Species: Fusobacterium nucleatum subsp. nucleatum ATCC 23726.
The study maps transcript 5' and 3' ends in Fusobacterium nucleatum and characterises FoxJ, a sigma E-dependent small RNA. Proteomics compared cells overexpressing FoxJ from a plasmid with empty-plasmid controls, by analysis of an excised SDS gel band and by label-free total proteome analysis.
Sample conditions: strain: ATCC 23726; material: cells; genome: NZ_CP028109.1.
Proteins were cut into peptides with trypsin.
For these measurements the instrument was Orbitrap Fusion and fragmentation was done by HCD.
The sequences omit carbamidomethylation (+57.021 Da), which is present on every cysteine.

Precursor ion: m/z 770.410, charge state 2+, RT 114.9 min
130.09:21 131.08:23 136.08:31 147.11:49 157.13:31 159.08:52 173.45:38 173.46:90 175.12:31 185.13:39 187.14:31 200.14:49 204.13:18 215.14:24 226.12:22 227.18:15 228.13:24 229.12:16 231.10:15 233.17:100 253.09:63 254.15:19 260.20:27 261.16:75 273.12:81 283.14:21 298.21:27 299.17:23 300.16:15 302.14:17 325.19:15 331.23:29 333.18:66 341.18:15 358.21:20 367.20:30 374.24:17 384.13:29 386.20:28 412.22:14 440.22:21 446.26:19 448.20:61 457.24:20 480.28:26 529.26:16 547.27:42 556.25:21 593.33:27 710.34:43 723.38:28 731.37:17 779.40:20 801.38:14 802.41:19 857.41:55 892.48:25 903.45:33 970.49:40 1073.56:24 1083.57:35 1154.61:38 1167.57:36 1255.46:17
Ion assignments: 130.09 -> y1-NH3, 131.08 -> a2, 136.08 -> imm. Y, 147.11 -> y1, 159.08 -> b2, 273.12 -> b3, 298.21 -> int IAL, 299.17 -> int ANI, 333.18 -> y3, 358.21 -> a4, 374.24 -> int LLF, 386.20 -> b4, 440.22 -> b5-NH3, 448.20 -> y4, 457.24 -> b5, 529.26 -> y5-H2O, 547.27 -> y5, 710.34 -> y6, 857.41 -> y7, 970.49 -> y8, 1083.57 -> y9, 1154.61 -> y10
First choice: SANIALLFYVDGEK [firm]
Modifications: none
Bonds covered: 11 of 13
Protein: Large ribosomal subunit protein uL2 (rplB, Q8RIF8)
Protein's organism: Fusobacterium nucleatum
Measured neutral mass: 1538.805 Da
Residues the ladder does not order: S1-A2, G12-E13